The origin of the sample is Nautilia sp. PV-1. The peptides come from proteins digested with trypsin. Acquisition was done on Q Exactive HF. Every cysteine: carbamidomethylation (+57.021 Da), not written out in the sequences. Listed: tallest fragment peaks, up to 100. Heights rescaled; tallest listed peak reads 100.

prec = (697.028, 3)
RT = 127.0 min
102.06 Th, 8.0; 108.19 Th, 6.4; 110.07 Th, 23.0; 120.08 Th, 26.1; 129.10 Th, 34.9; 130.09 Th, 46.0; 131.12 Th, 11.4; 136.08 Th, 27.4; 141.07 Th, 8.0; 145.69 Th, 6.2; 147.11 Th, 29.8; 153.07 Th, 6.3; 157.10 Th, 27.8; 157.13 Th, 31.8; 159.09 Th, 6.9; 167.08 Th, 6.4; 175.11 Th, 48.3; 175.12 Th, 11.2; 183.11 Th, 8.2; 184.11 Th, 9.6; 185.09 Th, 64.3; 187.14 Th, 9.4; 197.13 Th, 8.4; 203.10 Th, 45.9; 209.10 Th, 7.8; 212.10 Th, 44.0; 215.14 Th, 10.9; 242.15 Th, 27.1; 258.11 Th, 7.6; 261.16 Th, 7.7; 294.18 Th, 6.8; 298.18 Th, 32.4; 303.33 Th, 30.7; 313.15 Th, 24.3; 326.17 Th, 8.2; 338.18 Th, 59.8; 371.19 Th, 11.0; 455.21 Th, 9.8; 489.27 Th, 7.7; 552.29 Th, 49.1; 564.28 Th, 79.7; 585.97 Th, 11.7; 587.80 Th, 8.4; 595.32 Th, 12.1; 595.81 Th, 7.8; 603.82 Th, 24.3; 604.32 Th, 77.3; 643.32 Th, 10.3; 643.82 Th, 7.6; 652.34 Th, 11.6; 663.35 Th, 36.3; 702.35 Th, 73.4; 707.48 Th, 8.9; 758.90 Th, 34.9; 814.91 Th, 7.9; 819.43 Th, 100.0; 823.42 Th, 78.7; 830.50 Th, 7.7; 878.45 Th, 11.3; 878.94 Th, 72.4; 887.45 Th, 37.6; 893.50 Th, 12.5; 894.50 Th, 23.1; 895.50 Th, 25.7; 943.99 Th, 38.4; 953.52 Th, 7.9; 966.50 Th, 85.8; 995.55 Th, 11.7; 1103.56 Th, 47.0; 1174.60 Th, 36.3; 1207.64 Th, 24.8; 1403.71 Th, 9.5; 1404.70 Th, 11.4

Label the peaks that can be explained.
175.12 -> y(1), 338.18 -> y(2), 564.28 -> y(4), 663.35 -> y(5), 819.43 -> y(7), 966.50 -> y(8), 1103.56 -> y(9), 552.29 -> y(9)++, 1174.60 -> y(10), 587.80 -> y(10)++, 1403.71 -> y(12), 702.35 -> y(12)++, 758.90 -> y(13)++, 823.42 -> y(14)++, 887.45 -> y(15)++, 943.99 -> y(16)++, 203.10 -> b(2), 643.32 -> y(11)-NH3++, 814.91 -> y(14)-NH3++, 878.45 -> y(15)-H2O++, 878.94 -> y(15)-NH3++, 185.09 -> b(2)-H2O, 298.18 -> b(3)-H2O, 175.11 -> a(2), 129.10 -> int. GV-CO, 157.10 -> int. GV, 187.14 -> int. TL-CO, 197.13 -> int. VP, 209.10 -> int. AH, 215.14 -> int. TL, 242.15 -> int. LQ, 258.11 -> int. QE, 326.17 -> int. VPE, 371.19 -> int. LQE, 102.06 -> immonium E, 110.07 -> immonium H, 120.08 -> immonium F, 136.08 -> immonium Y, 1404.70 -> y(12) iso1

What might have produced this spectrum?
TTLQEITQAHFGVVPEYR
ID confidence: secure, 99%

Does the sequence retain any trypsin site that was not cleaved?
Zero.

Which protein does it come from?
Ribonuclease 3 (rnc, B9L7C7, Nautilia profundicola), residues 156 to 173.

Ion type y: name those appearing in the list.
y1, y2, y4, y5, y7, y8, y9, y10, y12, y13, y14, y15 and y16.